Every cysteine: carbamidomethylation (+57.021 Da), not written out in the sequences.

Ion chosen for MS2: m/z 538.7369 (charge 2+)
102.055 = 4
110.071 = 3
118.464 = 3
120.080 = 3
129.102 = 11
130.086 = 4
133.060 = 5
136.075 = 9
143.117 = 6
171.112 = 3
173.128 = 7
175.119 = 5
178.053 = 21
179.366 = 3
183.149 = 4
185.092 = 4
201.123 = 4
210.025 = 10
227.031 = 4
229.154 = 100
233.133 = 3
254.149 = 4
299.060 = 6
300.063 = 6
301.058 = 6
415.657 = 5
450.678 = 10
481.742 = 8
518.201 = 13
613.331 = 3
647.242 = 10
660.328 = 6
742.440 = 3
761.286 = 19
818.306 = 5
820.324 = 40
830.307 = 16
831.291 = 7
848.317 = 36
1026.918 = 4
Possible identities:
* DRMDENSPL: high, 99%
Modifications: none; Formula: C42H69N13O18S; Calculated monoisotopic mass: 1075.4604 Da; Precursor error: -1.1 ppm; Share of listed intensity explained: 60%; Cleavages seen: 4 of 8; Peptide ends: one end was not made by the enzyme; Order taken from the database: D1-D4, P8-L9
Marked peaks:
102.055 = 4 <imm. E>
110.071 = 3 <?>
118.464 = 3 <?>
120.080 = 3 <?>
129.102 = 11 <?>
130.086 = 4 <?>
133.060 = 5 <?>
136.075 = 9 <?>
143.117 = 6 <?>
171.112 = 3 <?>
173.128 = 7 <?>
175.119 = 5 <?>
178.053 = 21 <?>
179.366 = 3 <?>
183.149 = 4 <?>
185.092 = 4 <int SP>
201.123 = 4 <?>
210.025 = 10 <?>
227.031 = 4 <?>
229.154 = 100 <y2>
233.133 = 3 <?>
254.149 = 4 <?>
299.060 = 6 <?>
300.063 = 6 <?>
301.058 = 6 <?>
415.657 = 5 <b7-H2O++>
450.678 = 10 <?>
481.742 = 8 <?>
518.201 = 13 <b4>
613.331 = 3 <?>
647.242 = 10 <b5>
660.328 = 6 <?>
742.440 = 3 <?>
761.286 = 19 <b6>
818.306 = 5 <?>
820.324 = 40 <a7>
830.307 = 16 <b7-H2O>
831.291 = 7 <b7-NH3>
848.317 = 36 <b7>
1026.918 = 4 <?>

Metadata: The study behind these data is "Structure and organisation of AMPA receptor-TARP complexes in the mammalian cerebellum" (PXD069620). Species of origin: Sus scrofa domesticus. Native AMPA receptor complexes were purified from pig cerebellar synaptosomes with a GluA4-selective nanobody and analysed by label-free semi-quantitative proteomics to define core subunit and auxiliary subunit (TARP) composition. Triplicate purifications compared digitonin solubilisation, solubilisation with LMNG, and digitonin solubilisation after immunodepletion of GluA2. Synaptosomes were solubilised in digitonin or LMNG, with optional anti-GluA2 pre-depletion, then GluA4 complexes were purified by nanobody. Eluates were reduced, alkylated and trypsin-digested, then desalted on stage tips. Nano-LC C18 Q Exactive Plus DDA top15; MaxQuant LFQ/iBAQ. Conditions of this sample: material: cerebellar synaptosome AMPA receptor complexes; treatment: GluA4 nanobody (Nb74) pull-down. Digestion: trypsin. Run on Q Exactive Plus, fragmented with HCD.